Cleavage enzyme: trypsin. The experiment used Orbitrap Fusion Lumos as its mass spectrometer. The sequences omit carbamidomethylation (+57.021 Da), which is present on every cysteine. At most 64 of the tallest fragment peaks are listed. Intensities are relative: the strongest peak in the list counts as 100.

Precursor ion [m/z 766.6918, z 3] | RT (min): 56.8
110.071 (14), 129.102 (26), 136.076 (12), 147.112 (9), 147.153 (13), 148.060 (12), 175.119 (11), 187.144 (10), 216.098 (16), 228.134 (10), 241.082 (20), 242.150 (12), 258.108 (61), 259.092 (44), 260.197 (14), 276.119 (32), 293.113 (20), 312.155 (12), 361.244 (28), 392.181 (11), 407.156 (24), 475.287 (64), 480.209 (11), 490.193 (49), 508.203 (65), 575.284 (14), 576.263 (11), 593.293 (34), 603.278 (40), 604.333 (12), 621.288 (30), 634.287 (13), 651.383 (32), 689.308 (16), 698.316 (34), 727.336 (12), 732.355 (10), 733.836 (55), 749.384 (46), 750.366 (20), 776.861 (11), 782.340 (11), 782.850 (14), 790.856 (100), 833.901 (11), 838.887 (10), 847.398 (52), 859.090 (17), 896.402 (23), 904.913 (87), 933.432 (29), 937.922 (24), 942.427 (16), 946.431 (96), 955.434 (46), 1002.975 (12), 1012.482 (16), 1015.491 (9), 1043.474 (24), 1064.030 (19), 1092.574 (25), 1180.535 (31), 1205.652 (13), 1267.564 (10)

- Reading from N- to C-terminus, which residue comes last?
  E, glutamate.

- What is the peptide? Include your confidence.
  DRTPQESQTHSQANLDTLQE
Conf.: 0.99

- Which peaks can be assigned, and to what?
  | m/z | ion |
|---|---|
| 110.071 | imm. H |
| 148.060 | y1 |
| 216.098 | int(SQ) |
| 228.134 | int(NL) |
| 242.150 | int(LQ) |
| 258.108 | y2-H2O |
| 259.092 | y2-NH3 |
| 276.119 | y2 |
| 634.287 | b11²⁺ |
| 689.308 | b12-H2O²⁺ |
| 698.316 | b12²⁺ |
| 727.336 | b6 |
| 733.836 | b13²⁺ |
| 782.340 | b14-NH3²⁺ |
| 790.856 | b14²⁺ |
| 838.887 | b15-NH3²⁺ |
| 847.398 | b15²⁺ |
| 896.402 | b16-NH3²⁺ |
| 904.913 | b16²⁺ |
| 942.427 | b8 |
| 946.431 | b17-H2O²⁺ |
| 955.434 | b17²⁺ |
| 1002.975 | b18-H2O²⁺ |
| 1043.474 | b9 |
| 1180.535 | b10 |
| 1267.564 | b11 |

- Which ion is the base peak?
  The ion observed at m/z 790.856 is b14²⁺. It represents the first 14 residues (DRTPQESQTHSQAN), charge 2+.

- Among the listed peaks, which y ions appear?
  y1 and y2.